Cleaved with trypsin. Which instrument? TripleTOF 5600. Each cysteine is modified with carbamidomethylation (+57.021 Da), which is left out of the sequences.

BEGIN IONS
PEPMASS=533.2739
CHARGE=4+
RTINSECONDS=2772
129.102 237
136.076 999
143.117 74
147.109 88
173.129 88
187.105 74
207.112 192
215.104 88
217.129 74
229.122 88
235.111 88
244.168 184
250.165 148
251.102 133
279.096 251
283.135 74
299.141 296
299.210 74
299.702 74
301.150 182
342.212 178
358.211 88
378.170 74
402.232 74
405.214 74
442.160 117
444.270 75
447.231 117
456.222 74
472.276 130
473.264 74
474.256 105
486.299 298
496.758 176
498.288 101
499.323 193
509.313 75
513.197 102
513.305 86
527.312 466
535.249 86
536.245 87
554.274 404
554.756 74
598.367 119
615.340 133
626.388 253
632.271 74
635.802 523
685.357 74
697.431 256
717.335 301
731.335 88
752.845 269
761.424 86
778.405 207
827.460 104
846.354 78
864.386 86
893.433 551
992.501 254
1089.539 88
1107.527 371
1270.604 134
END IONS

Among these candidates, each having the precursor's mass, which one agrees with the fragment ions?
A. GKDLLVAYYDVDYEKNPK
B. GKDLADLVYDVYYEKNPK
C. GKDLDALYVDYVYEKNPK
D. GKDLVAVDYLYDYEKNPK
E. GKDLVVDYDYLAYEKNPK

A - GKDLLVAYYDVDYEKNPK.

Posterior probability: 0.99
Ions assigned:
| m/z | ion |
|---|---|
| 129.102 | y1-H2O+ |
| 136.076 | immonium Y |
| 187.105 | internal-DV-CO |
| 215.104 | internal-DV |
| 244.168 | y2+ |
| 251.102 | internal-YD-CO |
| 279.096 | internal-YD |
| 283.135 | b3-H2O+ |
| 301.150 | b3+ |
| 358.211 | y3+ |
| 442.160 | internal-YYD |
| 486.299 | y4+ |
| 496.758 | y8++ |
| 499.323 | a5+ |
| 509.313 | b5-H2O+ |
| 513.197 | internal-AYYD |
| 527.312 | b5+ |
| 535.249 | y13+++ |
| 554.274 | y9++ |
| 615.340 | y5+ |
| 626.388 | b6+ |
| 635.802 | y10++ |
| 697.431 | b7+ |
| 717.335 | y11++ |
| 752.845 | y12++ |
| 778.405 | y6+ |
| 893.433 | y7+ |
| 992.501 | y8+ |
| 1089.539 | y9-H2O+ |
| 1107.527 | y9+ |
| 1270.604 | y10+ |